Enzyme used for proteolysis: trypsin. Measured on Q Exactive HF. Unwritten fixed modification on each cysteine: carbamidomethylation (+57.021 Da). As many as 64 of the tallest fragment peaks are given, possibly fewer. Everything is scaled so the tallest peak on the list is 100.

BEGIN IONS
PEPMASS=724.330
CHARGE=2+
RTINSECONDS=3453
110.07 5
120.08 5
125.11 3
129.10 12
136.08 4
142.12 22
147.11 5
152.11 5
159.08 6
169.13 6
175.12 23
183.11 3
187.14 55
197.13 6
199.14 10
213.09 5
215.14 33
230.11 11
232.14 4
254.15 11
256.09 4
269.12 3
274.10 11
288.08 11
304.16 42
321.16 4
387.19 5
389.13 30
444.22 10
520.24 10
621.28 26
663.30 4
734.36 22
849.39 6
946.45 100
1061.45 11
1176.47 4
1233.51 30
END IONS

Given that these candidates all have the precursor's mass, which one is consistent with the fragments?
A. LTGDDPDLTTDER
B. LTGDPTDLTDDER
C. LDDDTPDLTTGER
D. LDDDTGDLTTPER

Best fit: A

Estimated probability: 0.99
Identified fragments: 175.12 y1 +R, 304.16 y2 +E, 520.24 y4 +TD, 621.28 y5 +T, 734.36 y6 +L, 849.39 y7 +D, 946.45 y8 +P, 1233.51 y11 +GDD, 215.14 b2 +LT, 387.19 b4 +GD, 197.13 b2-H2O, 254.15 b3-H2O, 187.14 a2, 159.08 internal-TG, 213.09 internal-DP, 256.09 internal-TGD-H2O, 274.10 internal-TGD, 288.08 internal-GDD, 389.13 internal-TGDD